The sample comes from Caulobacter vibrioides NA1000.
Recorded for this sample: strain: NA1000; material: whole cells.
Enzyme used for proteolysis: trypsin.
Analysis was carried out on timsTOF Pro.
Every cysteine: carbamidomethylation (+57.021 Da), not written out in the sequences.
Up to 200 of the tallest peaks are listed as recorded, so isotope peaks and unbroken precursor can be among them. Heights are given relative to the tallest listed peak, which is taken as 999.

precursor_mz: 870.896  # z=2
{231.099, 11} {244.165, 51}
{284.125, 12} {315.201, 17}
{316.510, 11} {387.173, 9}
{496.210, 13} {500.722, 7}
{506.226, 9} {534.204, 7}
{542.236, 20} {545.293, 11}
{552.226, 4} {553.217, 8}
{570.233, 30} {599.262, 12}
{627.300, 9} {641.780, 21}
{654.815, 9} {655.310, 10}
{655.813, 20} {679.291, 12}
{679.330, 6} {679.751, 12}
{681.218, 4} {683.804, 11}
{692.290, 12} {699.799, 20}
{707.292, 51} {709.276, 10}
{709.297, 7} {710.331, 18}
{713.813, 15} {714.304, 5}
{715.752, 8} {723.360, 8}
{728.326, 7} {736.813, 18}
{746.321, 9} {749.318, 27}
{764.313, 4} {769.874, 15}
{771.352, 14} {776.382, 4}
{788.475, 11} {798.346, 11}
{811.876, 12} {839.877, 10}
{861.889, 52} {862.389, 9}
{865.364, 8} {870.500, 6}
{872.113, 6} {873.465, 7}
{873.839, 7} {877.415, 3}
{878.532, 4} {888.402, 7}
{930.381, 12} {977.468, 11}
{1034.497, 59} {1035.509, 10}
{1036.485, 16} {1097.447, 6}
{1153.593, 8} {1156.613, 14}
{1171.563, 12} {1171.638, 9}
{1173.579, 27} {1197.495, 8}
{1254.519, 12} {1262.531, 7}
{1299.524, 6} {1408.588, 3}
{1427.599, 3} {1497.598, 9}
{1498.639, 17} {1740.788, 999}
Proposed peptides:
* MATEHHGTTETTEAPK, 0.90
Molecular formula: C71H113N21O28S; Calculated monoisotopic mass: 1739.7785 Da; Matched intensity: 71%; Species: Caulobacter vibrioides; Stretches of unproven order: M1-E4, T9-T11, T12-E13, P15-K16
Peak assignments: p 1740.788, y10 1034.497, p-H2O++ 861.889, y2 244.165, b6 707.292, b5 570.233, b14++ 749.318, a5 542.236, y13-H2O++ 710.331, y3 315.201, y11 1171.563, y5 545.293, y9 977.468, y10 isotope 1035.509, y12++ 654.815, p-H2O++ isotope 862.389, b8 865.364, b5-H2O 552.226, b7 764.313, b13-H2O 1408.588